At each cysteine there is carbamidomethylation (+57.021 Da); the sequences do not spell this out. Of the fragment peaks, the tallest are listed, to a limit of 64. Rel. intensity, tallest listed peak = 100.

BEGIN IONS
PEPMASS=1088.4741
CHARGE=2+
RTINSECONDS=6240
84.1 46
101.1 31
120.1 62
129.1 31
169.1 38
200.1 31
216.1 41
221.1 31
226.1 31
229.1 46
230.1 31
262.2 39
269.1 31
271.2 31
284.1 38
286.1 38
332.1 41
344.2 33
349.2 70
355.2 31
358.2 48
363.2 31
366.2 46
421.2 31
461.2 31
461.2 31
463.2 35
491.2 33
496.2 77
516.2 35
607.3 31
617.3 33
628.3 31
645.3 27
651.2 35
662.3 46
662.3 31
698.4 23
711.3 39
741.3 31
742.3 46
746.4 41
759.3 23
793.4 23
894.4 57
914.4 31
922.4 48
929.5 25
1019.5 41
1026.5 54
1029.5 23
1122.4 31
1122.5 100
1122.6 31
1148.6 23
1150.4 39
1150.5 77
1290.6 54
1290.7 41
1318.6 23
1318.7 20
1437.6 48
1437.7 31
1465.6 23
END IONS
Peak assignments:
496.2 → y4
711.3 → y6
929.5 → y8
1026.5 → y9
662.3 → b5
759.3 → b6
922.4 → b7
1019.5 → b8
1150.5 → b9
1318.6 → b11
1465.6 → b12
129.1 → y1-H2O
645.3 → b5-NH3
741.3 → b6-H2O
742.3 → b6-NH3
894.4 → a7
262.2 → y2 or b2
349.2 → y3 or a3
Putative peptide: FNDERPYPMPAFSQFSDK (firm, 98%)
Modifications: none
Formula: C99H138N24O30S
Theoretical neutral mass: 2174.9731 Da
Matched intensity: 32%
Backbone bonds with an ion: 9 of 17
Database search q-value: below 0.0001
Measured neutral mass: 2174.934 Da

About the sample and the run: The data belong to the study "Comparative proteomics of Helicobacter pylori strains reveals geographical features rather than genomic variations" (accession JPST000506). Sample conditions: organism: Helicobacter pylori. Proteolytic enzyme: trypsin. Fragment m/z values are accurate only to about 0.5.